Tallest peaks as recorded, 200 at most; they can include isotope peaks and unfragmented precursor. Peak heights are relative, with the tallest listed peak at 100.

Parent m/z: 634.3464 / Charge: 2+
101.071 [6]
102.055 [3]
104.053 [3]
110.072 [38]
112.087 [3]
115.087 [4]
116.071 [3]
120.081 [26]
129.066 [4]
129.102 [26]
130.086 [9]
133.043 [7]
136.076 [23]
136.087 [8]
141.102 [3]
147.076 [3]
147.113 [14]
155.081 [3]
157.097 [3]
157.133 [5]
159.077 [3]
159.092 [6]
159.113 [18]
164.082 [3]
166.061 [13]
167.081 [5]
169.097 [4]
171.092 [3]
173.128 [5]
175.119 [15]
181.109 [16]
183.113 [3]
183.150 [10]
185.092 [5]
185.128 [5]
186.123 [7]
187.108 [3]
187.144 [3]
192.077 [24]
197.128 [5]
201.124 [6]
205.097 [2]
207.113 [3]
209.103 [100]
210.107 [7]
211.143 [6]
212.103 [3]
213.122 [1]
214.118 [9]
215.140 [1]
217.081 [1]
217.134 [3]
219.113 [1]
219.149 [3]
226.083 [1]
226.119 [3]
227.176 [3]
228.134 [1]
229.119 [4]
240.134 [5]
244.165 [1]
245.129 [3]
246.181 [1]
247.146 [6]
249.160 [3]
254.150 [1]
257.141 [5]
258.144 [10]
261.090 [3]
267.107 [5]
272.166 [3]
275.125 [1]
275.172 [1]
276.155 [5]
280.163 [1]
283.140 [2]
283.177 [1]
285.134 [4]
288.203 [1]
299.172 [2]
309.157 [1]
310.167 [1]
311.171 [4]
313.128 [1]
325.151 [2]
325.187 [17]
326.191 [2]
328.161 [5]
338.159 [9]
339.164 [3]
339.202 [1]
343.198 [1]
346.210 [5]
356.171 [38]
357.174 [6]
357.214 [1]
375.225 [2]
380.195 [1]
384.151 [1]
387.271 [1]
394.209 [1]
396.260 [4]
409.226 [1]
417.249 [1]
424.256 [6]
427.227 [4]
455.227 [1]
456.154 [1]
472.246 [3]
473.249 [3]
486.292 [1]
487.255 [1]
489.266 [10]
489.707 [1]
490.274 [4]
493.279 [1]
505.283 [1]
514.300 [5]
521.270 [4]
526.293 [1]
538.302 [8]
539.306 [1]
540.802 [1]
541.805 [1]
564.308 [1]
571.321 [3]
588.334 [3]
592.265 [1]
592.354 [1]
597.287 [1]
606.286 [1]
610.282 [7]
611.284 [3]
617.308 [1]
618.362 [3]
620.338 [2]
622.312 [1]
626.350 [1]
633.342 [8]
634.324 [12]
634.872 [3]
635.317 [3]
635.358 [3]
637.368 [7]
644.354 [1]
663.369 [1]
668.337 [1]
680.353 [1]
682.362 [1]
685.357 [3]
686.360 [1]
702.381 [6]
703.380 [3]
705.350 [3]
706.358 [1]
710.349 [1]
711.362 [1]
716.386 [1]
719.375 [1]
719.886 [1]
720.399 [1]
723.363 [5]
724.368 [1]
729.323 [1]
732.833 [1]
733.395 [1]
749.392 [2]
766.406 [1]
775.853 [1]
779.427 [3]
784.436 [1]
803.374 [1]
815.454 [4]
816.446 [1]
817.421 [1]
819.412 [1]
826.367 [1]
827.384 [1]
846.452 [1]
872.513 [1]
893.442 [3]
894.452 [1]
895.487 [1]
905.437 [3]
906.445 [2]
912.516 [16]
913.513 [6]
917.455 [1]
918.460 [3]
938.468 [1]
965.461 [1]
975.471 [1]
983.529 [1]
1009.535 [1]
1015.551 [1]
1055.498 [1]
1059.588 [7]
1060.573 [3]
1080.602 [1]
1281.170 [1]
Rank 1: AHFPINVNVEK (confident, 99%)
PTMs: none
Formula: C58H90N16O16
Calculated mass: 1266.6721 Da
Error: +4.9 ppm
Backbone bonds with an ion: 9 of 10
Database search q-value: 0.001
Protein: 60S ribosomal protein L9 (NCU02744, Q7SGA6)
Protein positions: 95-105
Species: Neurospora crassa
Cleavage: one end was not made by the enzyme
Residues the ladder does not order: A1-H2
Fragment matches: 147.113: y1 | 276.155: y2 | 375.225: y3 | 489.266: y4 | 588.334: y5 | 702.381: y6 | 815.454: y7 | 912.516: y8 | 1059.588: y9 | 209.103: b2 | 356.171: b3 | 680.353: b6 | 779.427: b7 | 129.102: y1-H2O | 130.086: y1-NH3 | 258.144: y2-H2O | 357.214: y3-H2O | 472.246: y4-NH3 | 685.357: y6-NH3 | 895.487: y8-NH3 | 338.159: b3-H2O | 181.109: a2 | 183.150: int PI-CO | 186.123: int NV-CO | 201.124: int VE-CO | 211.143: int PI | 214.118: int NV | 217.134: int FP-CO | 228.134: int IN | 229.119: int VE | 245.129: int FP | 257.141: int HF-CO | 285.134: int HF | 325.187: int PIN | 328.161: int NVN | 424.256: int PINV | 427.227: int NVNV | 538.302: int PINVN | 637.368: int PINVNV | 102.055: imm(E) | 110.072: imm(H) | 120.081: imm(F) | 210.107: b2 M+1 | 326.191: int PIN M+1 | 339.164: b3-H2O M+1 | 357.174: b3 M+1 | 490.274: y4 M+1 | 539.306: int PINVN M+1 | 686.360: y6-NH3 M+1 | 703.380: y6 M+1 | 913.513: y8 M+1

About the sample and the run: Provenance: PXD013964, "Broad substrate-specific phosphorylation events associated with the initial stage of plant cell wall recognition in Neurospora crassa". Taxonomy: Neurospora crassa. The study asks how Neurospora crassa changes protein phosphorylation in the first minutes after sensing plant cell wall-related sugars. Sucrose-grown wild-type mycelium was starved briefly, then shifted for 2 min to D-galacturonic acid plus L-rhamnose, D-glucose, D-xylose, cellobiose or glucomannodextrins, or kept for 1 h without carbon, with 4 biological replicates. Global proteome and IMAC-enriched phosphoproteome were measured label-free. Sample details: strain: FGSC 2489; genotype: wild type; medium: Vogel's salts, pre-grown on 2% sucrose; treatment: glucomannodextrins; dose: 2 mM; time: 2 minute. The protein sample was treated with trypsin for digestion. Data were collected on Q Exactive.